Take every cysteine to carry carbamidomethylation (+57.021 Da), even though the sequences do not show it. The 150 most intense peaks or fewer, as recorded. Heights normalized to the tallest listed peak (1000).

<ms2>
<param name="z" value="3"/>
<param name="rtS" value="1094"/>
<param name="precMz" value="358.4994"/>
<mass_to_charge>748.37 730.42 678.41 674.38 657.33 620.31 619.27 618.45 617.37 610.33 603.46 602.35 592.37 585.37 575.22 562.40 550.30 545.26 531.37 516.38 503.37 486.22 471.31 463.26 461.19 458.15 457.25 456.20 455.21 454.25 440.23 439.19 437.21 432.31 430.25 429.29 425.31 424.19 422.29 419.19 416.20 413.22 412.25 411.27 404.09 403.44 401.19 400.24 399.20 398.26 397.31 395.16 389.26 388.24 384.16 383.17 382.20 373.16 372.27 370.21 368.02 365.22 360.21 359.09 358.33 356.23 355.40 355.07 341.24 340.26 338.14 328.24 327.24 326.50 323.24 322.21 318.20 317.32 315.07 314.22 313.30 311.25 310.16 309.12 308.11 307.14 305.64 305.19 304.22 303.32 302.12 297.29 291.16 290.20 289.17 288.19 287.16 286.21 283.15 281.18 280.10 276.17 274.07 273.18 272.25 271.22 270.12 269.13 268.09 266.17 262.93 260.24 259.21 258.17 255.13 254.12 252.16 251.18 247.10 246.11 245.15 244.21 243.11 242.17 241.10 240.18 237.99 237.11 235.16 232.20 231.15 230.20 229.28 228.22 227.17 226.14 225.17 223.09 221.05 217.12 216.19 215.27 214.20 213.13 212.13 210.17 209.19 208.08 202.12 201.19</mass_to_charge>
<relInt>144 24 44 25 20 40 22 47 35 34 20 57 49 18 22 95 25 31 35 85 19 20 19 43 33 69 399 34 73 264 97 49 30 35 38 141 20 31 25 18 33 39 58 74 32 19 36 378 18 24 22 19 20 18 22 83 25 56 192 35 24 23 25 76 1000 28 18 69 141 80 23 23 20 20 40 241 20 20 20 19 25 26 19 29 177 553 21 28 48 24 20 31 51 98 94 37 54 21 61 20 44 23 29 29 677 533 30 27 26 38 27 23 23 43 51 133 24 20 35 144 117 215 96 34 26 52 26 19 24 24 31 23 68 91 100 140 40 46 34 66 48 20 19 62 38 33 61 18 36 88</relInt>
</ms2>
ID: RNEGYFCK
How sure: probable
PTMs: only the fixed ones; Chemical formula: C46H68N14O14S; Mass error: +0.3 ppm; Explained intensity: 29%; Cleavages seen: 5 of 7; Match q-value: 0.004; From protein: A-kinase anchor protein 11 (AKAP11, Q9UKA4); Species: Homo sapiens; Neutral mass: 1072.476 Da
Interpreted peaks: 243.11 = a2; 254.12 = b2-NH3; 271.22 = b2; 289.17 = y2-H2O; 290.20 = y2-NH3; 307.14 = y2; 372.27 = a3; 383.17 = b3-NH3; 384.16 = b3-NH3 13C; 400.24 = b3; 401.19 = b3 13C; 454.25 = y3; 455.21 = y3 13C; 457.25 = b4; 458.15 = b4 13C; 620.31 = b5

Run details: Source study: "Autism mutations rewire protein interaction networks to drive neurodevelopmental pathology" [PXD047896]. The biological source of the sample is Homo sapiens. Sample conditions: method: Orbitrap Fusion Lumos, label-free. The protein sample was treated with trypsin for digestion. Fragmentation method: HCD. Fragment masses are of low resolution, good to about 0.5 m/z.